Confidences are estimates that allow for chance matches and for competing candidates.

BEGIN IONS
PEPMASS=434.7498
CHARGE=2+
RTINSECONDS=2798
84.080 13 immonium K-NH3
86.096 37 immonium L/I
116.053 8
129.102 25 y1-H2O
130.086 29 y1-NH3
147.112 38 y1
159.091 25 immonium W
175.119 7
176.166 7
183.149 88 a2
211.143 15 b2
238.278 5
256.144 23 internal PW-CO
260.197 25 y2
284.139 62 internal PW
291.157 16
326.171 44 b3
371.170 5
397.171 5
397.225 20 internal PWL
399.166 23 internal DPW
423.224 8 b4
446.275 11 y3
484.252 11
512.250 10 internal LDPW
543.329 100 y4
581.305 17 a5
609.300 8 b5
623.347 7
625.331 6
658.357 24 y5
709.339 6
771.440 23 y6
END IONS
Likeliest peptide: PLDPWLK
Chance of being right: 0.99
Molecular formula: C43H65N9O10 | Calculated mass: 867.4854 Da | Precursor mass error: -0.5 ppm | Backbone bonds with an ion: 6 of 6 | Protein's organism: Arabidopsis thaliana | Neutral mass: 867.485 Da | Stretches of unproven order: none

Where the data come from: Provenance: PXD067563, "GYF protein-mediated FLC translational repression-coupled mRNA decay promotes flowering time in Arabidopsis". Sample from Arabidopsis thaliana. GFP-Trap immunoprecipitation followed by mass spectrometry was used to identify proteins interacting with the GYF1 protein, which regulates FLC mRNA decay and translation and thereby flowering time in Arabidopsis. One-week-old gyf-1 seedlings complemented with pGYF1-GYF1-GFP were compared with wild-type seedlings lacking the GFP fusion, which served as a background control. Experimental condition: material: seedlings; time: 1 week old; genotype: wild type; treatment: GFP-Trap pull-down; extract: GFP-Trap immunoprecipitate, on-bead digest. The sample was digested using trypsin. Which instrument and fragmentation? Orbitrap Eclipse and HCD.